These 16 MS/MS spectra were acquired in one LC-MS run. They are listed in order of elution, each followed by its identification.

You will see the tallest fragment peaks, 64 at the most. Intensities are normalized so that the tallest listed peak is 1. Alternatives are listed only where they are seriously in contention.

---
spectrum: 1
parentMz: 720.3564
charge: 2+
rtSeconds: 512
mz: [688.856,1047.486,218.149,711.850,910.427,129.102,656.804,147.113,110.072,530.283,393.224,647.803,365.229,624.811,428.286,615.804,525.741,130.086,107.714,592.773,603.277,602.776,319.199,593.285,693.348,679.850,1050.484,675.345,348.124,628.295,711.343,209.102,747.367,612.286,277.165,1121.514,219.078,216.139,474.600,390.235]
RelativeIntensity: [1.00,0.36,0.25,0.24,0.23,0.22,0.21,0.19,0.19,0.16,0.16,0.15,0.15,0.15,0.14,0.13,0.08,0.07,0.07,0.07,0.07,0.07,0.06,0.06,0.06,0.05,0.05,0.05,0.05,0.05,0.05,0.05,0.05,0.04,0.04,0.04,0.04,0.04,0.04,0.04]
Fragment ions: y1 +K 147.113 | y2 +A 218.149 | y3 +T 319.199 | y4 +A 390.235 | y7 +ENN 747.367 | y8 +Y 910.427 | y9 +H 1047.486 | y10(2+) +H 592.773 | y11(2+) +A 628.295 | b4 393.224 | b5 +H 530.283 | b6 +Y 693.348 | b9 +ENN 1050.484 | b9(2+) 525.741 | b10 +A 1121.514 | y1-H2O 129.102 | y1-NH3 130.086 | b11-H2O(2+) 602.776 | a4 365.229 | precursor-H2O(2+) 711.343 | AH internal 209.102 | H immonium 110.072 | b11-H2O(2+) M+1 603.277
Shortlist:
1. IAAHHYENNATAK: 0.99
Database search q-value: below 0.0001
Protein's organism: Nasonia vitripennis

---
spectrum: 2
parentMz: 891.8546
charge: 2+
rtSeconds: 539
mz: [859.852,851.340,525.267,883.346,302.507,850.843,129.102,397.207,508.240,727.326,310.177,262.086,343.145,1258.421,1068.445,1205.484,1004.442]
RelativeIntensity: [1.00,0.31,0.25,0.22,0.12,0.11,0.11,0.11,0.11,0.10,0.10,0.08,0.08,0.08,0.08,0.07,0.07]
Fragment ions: y2 +YK 310.177 | y3 +S 397.207 | y4 +Q 525.267 | y6 +SD 727.326 | y9 +GM(ox)H 1068.445 | y10 +H 1205.484 | b2 +C(cam)T 262.086 | b11 1258.421 | y1-H2O 129.102 | y4-NH3 508.240 | y9-CH4SO 1004.442 | b3-H2O 343.145 | precursor-CH4SO(2+) 859.852 | precursor-NH3(2+) 883.346
Shortlist:
1. C(cam)TVGC(cam)HGM(ox)HSDQSYK: 0.99
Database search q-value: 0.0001
Protein's organism: Nasonia vitripennis

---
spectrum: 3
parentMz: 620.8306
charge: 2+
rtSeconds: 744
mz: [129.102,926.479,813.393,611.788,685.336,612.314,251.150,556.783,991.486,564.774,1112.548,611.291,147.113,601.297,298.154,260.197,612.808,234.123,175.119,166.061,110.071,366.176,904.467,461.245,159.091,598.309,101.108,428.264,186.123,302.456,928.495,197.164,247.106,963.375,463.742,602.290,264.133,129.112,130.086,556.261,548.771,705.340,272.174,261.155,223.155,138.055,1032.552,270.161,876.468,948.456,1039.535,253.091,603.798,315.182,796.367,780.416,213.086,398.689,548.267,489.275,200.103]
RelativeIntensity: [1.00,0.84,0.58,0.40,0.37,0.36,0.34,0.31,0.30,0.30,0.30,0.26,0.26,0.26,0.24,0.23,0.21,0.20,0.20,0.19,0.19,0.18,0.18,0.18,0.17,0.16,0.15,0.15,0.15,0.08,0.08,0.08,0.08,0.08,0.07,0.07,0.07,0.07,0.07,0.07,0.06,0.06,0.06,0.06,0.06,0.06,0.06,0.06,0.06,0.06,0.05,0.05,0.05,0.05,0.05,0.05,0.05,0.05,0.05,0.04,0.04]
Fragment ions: y1 +R 175.119 | y4 +SQA 461.245 | y5 +H 598.309 | y6 +S 685.336 | y7 +Q 813.393 | y8 +L 926.479 | y8(2+) 463.742 | y9 +W 1112.548 | y9(2+) 556.783 | b2 +KW 315.182 | b3 +L 428.264 | b6 +QSH 780.416 | y7-NH3 796.367 | y7-NH3(2+) 398.689 | y9-NH3(2+) 548.267 | b2-NH3 298.154 | a1 101.108 | precursor-NH3(2+) 612.314 | QA internal 200.103 | H immonium 110.071 | R immonium 129.112 | W immonium 159.091
Shortlist:
1. KWLQSHSQAR: 0.99
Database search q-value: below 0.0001
Protein's organism: Nasonia vitripennis

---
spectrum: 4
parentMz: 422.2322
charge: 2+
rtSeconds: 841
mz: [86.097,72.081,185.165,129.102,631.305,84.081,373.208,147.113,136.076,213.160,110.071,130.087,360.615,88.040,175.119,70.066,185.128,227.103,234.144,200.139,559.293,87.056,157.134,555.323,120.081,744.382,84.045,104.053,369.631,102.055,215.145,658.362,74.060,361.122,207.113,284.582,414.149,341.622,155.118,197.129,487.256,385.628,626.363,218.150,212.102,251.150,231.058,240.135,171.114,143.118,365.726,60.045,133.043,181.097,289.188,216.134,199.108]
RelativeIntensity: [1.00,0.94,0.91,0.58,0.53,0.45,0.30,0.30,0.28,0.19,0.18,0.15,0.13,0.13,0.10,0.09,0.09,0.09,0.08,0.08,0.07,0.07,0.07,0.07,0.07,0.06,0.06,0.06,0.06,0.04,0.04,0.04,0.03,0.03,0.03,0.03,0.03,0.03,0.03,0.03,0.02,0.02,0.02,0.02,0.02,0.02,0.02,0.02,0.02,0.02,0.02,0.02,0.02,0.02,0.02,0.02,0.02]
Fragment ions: y1 +K 147.113 | y3 +PE 373.208 | y4 +N 487.256 | y6 +GS 631.305 | y7 +L 744.382 | b2 +VL 213.160 | y1-H2O 129.102 | y1-NH3 130.087 | a2 185.165 | LG-CO internal 143.118 | LG internal 171.114 | PE-CO internal 199.108 | NP internal 212.102 | PE internal 227.103 | S immonium 60.045 | P immonium 70.066 | V immonium 72.081 | E-H2O immonium 84.045 | K-NH3 immonium 84.081 | L/I immonium 86.097 | N immonium 87.056 | E immonium 102.055
Shortlist:
1. VLGSNPEK: 0.98
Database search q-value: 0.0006
Protein's organism: Nasonia vitripennis

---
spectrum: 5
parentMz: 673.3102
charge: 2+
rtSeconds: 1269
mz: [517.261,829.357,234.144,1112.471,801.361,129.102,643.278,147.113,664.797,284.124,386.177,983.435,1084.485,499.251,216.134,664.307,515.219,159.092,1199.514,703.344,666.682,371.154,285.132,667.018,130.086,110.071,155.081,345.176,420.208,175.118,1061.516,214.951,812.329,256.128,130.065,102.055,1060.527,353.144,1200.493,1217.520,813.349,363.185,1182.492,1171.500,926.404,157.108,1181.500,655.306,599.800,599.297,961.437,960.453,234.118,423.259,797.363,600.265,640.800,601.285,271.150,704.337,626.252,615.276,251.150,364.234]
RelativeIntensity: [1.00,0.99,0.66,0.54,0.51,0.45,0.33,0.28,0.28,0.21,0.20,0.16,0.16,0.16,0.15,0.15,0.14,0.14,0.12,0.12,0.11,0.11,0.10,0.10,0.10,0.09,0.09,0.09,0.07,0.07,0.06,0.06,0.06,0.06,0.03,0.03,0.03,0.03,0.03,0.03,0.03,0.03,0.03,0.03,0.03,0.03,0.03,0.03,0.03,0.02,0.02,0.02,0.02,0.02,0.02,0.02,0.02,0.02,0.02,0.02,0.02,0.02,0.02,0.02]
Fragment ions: y1 +K 147.113 | y2 +S 234.144 | y3 +E 363.185 | y4 +G 420.208 | y5 +P 517.261 | y6 +W 703.344 | y8 +EQ 960.453 | b2 +RN 271.150 | b3 +D 386.177 | b4 +E 515.219 | b5 +Q 643.278 | b6 +W 829.357 | b7 +P 926.404 | b8 +G 983.435 | b9 +E 1112.471 | b10 +S 1199.514 | b10(2+) 600.265 | y1-H2O 129.102 | y1-NH3 130.086 | y2-H2O 216.134 | y3-H2O 345.176 | y5-H2O 499.251 | y10-H2O 1171.500 | b5-NH3 626.252 | b6-NH3 812.329 | b10-H2O 1181.500 | b10-NH3 1182.492 | a6 801.361 | a9 1084.485 | precursor-H2O(2+) 664.307 | precursor-NH3(2+) 664.797 | PG internal 155.081 | PGE internal 284.124 | PGES internal 371.154 | E immonium 102.055 | W immonium 159.092
Shortlist:
1. RNDEQWPGESK: 0.99
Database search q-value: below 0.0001
Protein's organism: Nasonia vitripennis

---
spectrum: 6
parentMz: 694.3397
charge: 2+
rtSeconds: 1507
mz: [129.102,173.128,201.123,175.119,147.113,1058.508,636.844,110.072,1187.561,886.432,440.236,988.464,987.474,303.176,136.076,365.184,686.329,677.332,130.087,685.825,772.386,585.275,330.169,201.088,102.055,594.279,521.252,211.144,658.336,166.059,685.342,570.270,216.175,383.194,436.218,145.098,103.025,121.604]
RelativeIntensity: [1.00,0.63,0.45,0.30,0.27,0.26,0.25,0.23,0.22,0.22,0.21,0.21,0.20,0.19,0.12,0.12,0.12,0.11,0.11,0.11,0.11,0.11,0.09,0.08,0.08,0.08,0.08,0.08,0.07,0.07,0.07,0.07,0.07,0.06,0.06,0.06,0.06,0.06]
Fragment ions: y1 +R 175.119 | y3 +GA 303.176 | y4 +H 440.236 | y6 +AF 658.336 | y7 +N 772.386 | y8 +N 886.432 | y9 +T 987.474 | y10 +A 1058.508 | y11 +E 1187.561 | y11(2+) 594.279 | b2 +SL 201.123 | b3 +E 330.169 | y5-NH3 570.270 | y10-NH3(2+) 521.252 | y11-H2O(2+) 585.275 | b4-H2O 383.194 | a2 173.128 | precursor-H2O(2+) 685.342 | precursor-NH3(2+) 685.825 | EA internal 201.088 | E immonium 102.055 | H immonium 110.072 | precursor-NH3(2+) M+1 686.329
Shortlist:
1. SLEATNNAFHGAR: 0.99
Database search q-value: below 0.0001

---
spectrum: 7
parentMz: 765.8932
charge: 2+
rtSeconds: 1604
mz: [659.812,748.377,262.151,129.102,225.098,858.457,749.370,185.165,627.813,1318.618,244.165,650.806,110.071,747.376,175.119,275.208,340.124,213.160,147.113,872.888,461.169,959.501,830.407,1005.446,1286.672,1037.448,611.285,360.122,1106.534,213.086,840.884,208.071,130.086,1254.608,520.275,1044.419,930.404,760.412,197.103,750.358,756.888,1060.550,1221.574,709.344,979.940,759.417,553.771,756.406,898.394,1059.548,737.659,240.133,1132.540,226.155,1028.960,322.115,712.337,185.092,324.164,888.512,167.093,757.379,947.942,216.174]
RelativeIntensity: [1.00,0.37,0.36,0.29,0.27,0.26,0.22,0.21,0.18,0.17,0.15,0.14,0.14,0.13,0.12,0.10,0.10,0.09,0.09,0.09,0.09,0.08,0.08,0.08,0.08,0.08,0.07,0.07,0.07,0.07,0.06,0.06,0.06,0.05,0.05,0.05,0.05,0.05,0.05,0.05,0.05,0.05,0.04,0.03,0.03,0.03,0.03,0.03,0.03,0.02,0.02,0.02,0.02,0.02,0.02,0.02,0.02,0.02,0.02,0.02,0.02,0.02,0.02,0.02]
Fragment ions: y1 +K 147.113 | y2 +K 275.208 | y7 858.457 | y8 +T 959.501 | y9 +M(ox) 1106.534 | y9(2+) 553.771 | y10 +D 1221.574 | y10(2+) 611.285 | y11 +P 1318.618 | y11(2+) 659.812 | y12(2+) +V 709.344 | b2 +IV 213.160 | y1-H2O 129.102 | y1-NH3 130.086 | y11-CH4SO(2+) 627.813 | y11-H2O(2+) 650.806 | a2 185.165 | precursor-H2O(2+) 756.888 | precursor-NH3(2+) 757.379 | PDM(ox) internal 360.122 | PDM(ox)T internal 461.169
Shortlist:
1. IVPDM(ox)TPEEVEKK: 0.99
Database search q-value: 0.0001
Protein's organism: Nasonia vitripennis

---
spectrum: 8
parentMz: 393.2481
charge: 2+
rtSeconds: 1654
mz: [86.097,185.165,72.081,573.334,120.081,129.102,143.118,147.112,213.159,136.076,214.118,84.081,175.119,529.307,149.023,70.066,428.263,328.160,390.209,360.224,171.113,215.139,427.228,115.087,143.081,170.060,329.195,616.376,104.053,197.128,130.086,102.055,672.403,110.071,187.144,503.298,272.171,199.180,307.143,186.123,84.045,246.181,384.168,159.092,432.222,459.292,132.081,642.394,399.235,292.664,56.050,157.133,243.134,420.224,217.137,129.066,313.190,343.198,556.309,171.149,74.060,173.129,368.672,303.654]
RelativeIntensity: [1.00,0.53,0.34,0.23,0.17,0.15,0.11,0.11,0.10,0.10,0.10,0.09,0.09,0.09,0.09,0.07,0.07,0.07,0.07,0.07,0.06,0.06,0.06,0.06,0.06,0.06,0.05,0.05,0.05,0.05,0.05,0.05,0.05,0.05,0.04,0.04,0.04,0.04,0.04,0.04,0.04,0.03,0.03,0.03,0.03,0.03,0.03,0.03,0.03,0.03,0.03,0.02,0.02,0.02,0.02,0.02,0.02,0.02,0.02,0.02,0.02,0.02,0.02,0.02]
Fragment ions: y1 +K 147.112 | y2 +V 246.181 | y3 +N 360.224 | y4 +V 459.292 | y5 +N 573.334 | y6 +V 672.403 | b2 +LV 213.159 | y1-H2O 129.102 | y1-NH3 130.086 | y3-NH3 343.198 | y5-NH3 556.309 | a2 185.165 | VN-CO internal 186.123 | VN internal 214.118 | NVN internal 328.160 | VNVN internal 427.228 | V immonium 72.081 | K-NH3 immonium 84.081 | L/I immonium 86.097
Shortlist:
1. LVNVNVK: 0.99
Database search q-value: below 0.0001
Protein's organism: Nasonia vitripennis
Likely also present: AALTVGPR, charge 2, m/z 392.74; its peaks: b2 143.081 | y1 175.119 | y2 272.171 | y3 329.195 | y4 428.263 | y5 529.307 | y6 642.394

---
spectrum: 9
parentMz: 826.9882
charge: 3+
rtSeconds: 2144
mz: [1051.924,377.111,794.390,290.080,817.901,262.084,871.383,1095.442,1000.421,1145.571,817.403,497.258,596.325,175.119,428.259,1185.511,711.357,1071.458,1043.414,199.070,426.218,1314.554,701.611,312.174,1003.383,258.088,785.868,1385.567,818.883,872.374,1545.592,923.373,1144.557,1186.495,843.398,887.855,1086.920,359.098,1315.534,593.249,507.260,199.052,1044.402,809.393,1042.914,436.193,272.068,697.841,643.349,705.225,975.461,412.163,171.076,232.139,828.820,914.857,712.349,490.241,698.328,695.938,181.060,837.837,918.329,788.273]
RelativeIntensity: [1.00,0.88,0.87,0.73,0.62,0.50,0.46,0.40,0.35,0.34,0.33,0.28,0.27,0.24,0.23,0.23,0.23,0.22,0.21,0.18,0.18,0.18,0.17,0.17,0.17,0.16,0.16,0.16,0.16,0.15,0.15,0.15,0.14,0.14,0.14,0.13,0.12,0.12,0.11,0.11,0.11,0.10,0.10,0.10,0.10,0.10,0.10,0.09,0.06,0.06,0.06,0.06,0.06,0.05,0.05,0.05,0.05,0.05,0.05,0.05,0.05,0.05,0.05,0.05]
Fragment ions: y1 +R 175.119 | y2 +H 312.174 | y3 +N 426.218 | y4 +A 497.258 | y5 +V 596.325 | y6 +D 711.357 | y7 +C(cam) 871.383 | y7(2+) 436.193 | y8 +E 1000.421 | y9 +A 1071.458 | y10 +N 1185.511 | y10(2+) 593.249 | y11 +E 1314.554 | y12 +A 1385.567 | y13 +C(cam) 1545.592 | y15(2+) +TQ 887.855 | y16(2+) +A 923.373 | y17(2+) +C(cam) 1003.383 | y18(2+) +P 1051.924 | y18(3+) 701.611 | y19(2+) +S 1095.442 | b2 +C(cam)E 290.080 | b3 +S 377.111 | b6 +PC(cam)A 705.225 | y14-NH3(2+) 828.820 | y16-NH3(2+) 914.857 | y18-H2O(2+) 1042.914 | y18-NH3(2+) 1043.414 | y19-NH3(2+) 1086.920 | b2-H2O 272.068 | b3-H2O 359.098 | b7-H2O 788.273 | a2 262.084 | PC(cam) internal 258.088
Shortlist:
1. C(cam)ESPC(cam)ATQC(cam)AENAEC(cam)DVANHR: 0.99
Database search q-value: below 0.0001

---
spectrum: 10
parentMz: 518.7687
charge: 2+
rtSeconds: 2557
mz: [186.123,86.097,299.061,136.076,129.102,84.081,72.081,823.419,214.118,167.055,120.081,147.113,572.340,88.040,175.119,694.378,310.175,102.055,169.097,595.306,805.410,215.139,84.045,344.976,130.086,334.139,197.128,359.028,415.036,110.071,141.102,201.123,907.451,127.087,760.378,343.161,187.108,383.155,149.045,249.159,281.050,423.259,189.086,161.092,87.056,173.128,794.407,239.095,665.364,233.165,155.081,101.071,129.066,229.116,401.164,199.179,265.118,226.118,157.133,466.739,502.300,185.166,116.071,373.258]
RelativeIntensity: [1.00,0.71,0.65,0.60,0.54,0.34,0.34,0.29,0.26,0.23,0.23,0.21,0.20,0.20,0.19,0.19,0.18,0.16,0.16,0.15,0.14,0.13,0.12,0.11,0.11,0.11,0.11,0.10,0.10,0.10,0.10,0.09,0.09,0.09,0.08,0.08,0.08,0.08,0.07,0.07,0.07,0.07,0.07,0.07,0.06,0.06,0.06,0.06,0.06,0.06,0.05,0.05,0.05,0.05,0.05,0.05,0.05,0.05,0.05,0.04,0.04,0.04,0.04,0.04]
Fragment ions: y1 +K 147.113 | y2 +Y 310.175 | y3 +I 423.259 | y5 +GD 595.306 | y6 +V 694.378 | y7 +E 823.419 | b2 +NV 214.118 | b3 +E 343.161 | y1-H2O 129.102 | y1-NH3 130.086 | y7-H2O 805.410 | a1 87.056 | a2 186.123 | VE-CO internal 201.123 | VE internal 229.116 | EVGD internal 401.164 | V immonium 72.081 | E-H2O immonium 84.045 | K-NH3 immonium 84.081 | L/I immonium 86.097 | D immonium 88.040 | E immonium 102.055 | Y immonium 136.076
Shortlist:
1. NVEVGDIYK: 0.99
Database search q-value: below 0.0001

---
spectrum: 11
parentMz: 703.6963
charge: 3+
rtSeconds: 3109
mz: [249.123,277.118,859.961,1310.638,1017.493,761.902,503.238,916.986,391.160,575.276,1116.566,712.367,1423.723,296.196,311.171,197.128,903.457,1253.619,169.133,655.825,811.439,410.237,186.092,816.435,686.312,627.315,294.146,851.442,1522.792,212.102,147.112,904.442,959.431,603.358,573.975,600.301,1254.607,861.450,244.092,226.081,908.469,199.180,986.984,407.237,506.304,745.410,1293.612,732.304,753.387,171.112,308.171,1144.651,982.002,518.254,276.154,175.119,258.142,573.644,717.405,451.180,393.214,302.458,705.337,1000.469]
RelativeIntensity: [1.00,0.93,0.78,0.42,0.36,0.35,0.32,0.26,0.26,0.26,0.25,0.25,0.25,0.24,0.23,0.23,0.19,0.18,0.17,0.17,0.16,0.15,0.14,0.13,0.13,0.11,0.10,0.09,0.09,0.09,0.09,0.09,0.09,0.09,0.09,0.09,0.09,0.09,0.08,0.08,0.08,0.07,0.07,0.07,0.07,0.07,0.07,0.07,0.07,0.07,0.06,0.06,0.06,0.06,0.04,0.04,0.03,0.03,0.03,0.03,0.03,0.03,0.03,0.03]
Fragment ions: y1 +K 147.112 | y2 +E 276.154 | y4 +NQ 518.254 | y5 +G 575.276 | y8 +SLQ 903.457 | y9 +N 1017.493 | y10 +V 1116.566 | y11 +H 1253.619 | y11(2+) 627.315 | y12 +G 1310.638 | y12(2+) 655.825 | y13 +I 1423.723 | y13(2+) 712.367 | y14 +V 1522.792 | y14(2+) 761.902 | y15(2+) +V 811.439 | y16(2+) +P 859.961 | y16(3+) 573.644 | y17(2+) +N 916.986 | b2 +FE 277.118 | b3 +N 391.160 | y2-H2O 258.142 | y6-NH3 686.312 | y9-NH3 1000.469 | y12-NH3 1293.612 | y14-NH3(2+) 753.387 | y16-NH3(2+) 851.442 | b17-H2O(2+) 908.469 | a2 249.123 | PV-CO internal 169.133 | IG internal 171.112 | PV internal 197.128 | NP internal 212.102 | EN-H2O internal 226.081 | EN internal 244.092 | PVV internal 296.196 | IGH internal 308.171 | NPV internal 311.171 | VIGH internal 407.237 | NPVV internal 410.237 | PVVIGH internal 603.358
Shortlist:
1. FENPVVIGHVNSLQGNQEK: 0.99
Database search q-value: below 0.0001
Protein's organism: Nasonia vitripennis

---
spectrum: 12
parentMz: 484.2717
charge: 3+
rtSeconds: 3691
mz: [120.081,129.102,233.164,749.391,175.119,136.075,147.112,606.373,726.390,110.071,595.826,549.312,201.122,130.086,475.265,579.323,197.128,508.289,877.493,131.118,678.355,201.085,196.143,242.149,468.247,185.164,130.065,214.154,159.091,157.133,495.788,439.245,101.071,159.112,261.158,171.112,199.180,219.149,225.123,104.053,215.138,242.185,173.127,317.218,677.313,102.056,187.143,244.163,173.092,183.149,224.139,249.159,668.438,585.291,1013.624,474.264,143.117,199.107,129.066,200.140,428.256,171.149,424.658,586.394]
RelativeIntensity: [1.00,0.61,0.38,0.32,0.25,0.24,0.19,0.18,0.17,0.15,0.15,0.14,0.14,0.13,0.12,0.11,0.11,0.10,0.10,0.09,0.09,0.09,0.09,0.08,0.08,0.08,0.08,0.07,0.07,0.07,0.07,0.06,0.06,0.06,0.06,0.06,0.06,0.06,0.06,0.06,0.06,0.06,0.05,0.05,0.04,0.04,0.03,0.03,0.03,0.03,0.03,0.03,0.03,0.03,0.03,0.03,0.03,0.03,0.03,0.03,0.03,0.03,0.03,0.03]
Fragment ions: y1 +R 175.119 | y5 549.312 | y6 +E 678.355 | y7 +A 749.391 | y8 +K 877.493 | y8(2+) 439.245 | y9(2+) +L 495.788 | y11(2+) +AE 595.826 | b2 +FI 261.158 | y4-NH3 475.265 | a2 233.164 | E immonium 102.056 | F immonium 120.081
Shortlist:
1. FIAELKAEGVFAR: 0.99
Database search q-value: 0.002
Protein's organism: Nasonia vitripennis

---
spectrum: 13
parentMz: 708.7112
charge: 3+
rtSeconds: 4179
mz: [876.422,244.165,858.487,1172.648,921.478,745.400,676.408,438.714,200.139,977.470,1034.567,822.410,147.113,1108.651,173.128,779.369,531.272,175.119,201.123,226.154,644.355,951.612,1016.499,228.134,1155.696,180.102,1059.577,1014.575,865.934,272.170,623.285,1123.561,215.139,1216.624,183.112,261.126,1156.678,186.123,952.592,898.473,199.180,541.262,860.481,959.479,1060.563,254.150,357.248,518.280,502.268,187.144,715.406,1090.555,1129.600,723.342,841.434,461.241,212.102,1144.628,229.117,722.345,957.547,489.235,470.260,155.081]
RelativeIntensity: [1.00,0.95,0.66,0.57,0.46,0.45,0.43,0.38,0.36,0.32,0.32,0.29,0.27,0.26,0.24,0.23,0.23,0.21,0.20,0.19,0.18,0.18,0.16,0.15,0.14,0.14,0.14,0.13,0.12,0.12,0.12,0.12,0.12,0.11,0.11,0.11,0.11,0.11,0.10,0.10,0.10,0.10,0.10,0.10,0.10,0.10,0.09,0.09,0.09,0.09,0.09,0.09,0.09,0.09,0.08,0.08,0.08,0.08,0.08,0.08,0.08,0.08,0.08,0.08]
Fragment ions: y1 +R 175.119 | y5 623.285 | y6 +V 722.345 | y7 +G 779.369 | y8 +P 876.422 | y8(2+) 438.714 | y9 +T 977.470 | y9(2+) 489.235 | y10 +I 1090.555 | b8 822.410 | b9 +V 921.478 | b9(2+) 461.241 | b10 +L 1034.567 | PGV internal 254.150
Shortlist:
1. VGTQHDLAVLITPGVTESMR: 0.90
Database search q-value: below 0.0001

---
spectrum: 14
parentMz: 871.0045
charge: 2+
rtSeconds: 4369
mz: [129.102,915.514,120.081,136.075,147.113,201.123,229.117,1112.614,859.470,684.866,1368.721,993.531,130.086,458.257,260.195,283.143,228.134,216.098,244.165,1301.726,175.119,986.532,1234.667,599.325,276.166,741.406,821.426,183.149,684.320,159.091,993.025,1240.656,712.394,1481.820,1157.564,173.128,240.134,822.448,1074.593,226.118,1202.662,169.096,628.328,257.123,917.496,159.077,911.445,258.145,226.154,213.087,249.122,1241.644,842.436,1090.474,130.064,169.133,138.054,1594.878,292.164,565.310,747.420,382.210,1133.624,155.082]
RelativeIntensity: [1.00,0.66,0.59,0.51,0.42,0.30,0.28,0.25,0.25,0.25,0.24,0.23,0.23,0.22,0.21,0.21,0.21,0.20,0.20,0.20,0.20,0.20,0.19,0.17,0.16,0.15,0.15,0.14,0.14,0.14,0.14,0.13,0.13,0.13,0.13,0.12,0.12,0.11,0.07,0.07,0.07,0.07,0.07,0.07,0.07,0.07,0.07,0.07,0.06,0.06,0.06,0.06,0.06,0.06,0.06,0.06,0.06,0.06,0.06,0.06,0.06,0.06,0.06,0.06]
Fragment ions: y1 +K 147.113 | y2 +L 260.195 | b5 599.325 | b6 +I 712.394 | b7 +F 859.470 | b10 +GPV 1112.614 | b11 +Q 1240.656 | b12 +Q 1368.721 | b12(2+) 684.866 | b13 +I 1481.820 | b13(2+) 741.406 | b14 +L 1594.878 | y1-H2O 129.102 | y1-NH3 130.086 | b7-NH3 842.436 | GPVQ internal 382.210 | F immonium 120.081
Shortlist:
1. IAREEIFGPVQQILK: 0.99
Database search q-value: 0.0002
Protein's organism: Nasonia vitripennis

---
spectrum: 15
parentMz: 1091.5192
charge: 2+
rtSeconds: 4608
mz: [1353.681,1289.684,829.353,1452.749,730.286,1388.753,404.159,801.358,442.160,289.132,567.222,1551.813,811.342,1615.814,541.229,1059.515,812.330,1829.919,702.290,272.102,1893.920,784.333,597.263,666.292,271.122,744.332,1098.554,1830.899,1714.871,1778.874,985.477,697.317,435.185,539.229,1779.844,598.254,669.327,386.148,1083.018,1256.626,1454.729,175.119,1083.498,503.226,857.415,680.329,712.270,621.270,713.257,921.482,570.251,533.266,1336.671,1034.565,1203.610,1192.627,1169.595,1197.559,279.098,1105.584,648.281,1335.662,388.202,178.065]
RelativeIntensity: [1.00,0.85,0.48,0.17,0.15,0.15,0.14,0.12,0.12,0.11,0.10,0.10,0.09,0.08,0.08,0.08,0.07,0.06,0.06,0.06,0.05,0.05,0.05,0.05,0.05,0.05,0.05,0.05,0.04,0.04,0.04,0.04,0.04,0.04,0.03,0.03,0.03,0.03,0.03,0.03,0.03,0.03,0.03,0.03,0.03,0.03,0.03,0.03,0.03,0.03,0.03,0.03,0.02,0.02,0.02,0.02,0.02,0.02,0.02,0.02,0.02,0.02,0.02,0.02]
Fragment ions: y1 +R 175.119 | y5 597.263 | y6 +F 744.332 | y7 +L 857.415 | y8 +Q 985.477 | y9 +L 1098.554 | y10 +A 1169.595 | y11 +S 1256.626 | y12 +P 1353.681 | y13 +V 1452.749 | y14 +Y 1615.814 | y15 +Y 1778.874 | b2 +C(cam)K 289.132 | b3 +D 404.159 | b4 +Y 567.222 | b5 +Y 730.286 | b6 +V 829.353 | b10 1197.559 | y5-CH4SO 533.266 | y8-CH4SO 921.482 | y9-CH4SO 1034.565 | y11-CH4SO 1192.627 | y12-CH4SO 1289.684 | y12-H2O 1335.662 | y13-CH4SO 1388.753 | y14-CH4SO 1551.813 | y15-CH4SO 1714.871 | b2-H2O 271.122 | b2-NH3 272.102 | b3-H2O 386.148 | b5-H2O 712.270 | b5-NH3 713.257 | b6-H2O 811.342 | b6-NH3 812.330 | a4 539.229 | a5 702.290 | a6 801.358 | precursor-CH4SO(2+) 1059.515 | DY internal 279.098 | DYY internal 442.160 | DYYV internal 541.229 | KDYY internal 570.251 | y12-H2O M+1 1336.671
Shortlist:
1. C(cam)KDYYVPSALQLFSTSM(ox)R: 0.99
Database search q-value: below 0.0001

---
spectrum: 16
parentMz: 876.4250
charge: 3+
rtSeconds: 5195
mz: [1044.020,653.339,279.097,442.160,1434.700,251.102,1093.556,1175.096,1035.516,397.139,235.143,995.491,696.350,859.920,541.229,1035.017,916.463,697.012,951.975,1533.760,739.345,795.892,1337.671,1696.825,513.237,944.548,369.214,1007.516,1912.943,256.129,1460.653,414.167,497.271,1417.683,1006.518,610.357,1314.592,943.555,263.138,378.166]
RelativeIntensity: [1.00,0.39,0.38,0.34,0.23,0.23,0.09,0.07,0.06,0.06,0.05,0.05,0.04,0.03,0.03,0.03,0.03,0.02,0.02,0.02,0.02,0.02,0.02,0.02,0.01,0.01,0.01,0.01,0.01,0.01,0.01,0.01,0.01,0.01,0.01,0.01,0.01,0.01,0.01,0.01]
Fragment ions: y5 653.339 | y12(2+) 739.345 | y13(2+) +L 795.892 | y14(2+) +Q 859.920 | y15(2+) +L 916.463 | y16(2+) +A 951.975 | y17(2+) +S 995.491 | y18(2+) +P 1044.020 | y19(2+) +V 1093.556 | y20(2+) +Y 1175.096 | b2 +DY 279.097 | b3 +Y 442.160 | b4 +V 541.229 | y12-NH3 1460.653 | y18-H2O(2+) 1035.017 | y18-NH3(2+) 1035.516 | a2 251.102 | a3 414.167 | a4 513.237 | YV-CO internal 235.143 | PSA internal 256.129 | YV internal 263.138 | PSAL internal 369.214 | PSALQ internal 497.271 | PSALQL internal 610.357
Shortlist:
1. DYYVPSALQLFSTSMRDPAFYR: 0.90
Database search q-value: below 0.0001

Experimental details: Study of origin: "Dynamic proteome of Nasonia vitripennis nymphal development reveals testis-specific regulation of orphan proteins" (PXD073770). Organism: Nasonia vitripennis. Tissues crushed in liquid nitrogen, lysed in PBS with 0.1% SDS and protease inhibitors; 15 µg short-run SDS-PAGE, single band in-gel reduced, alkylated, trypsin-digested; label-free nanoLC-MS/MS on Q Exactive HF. Peptides were generated by digestion with trypsin. Mass spectrometer: Q Exactive HF.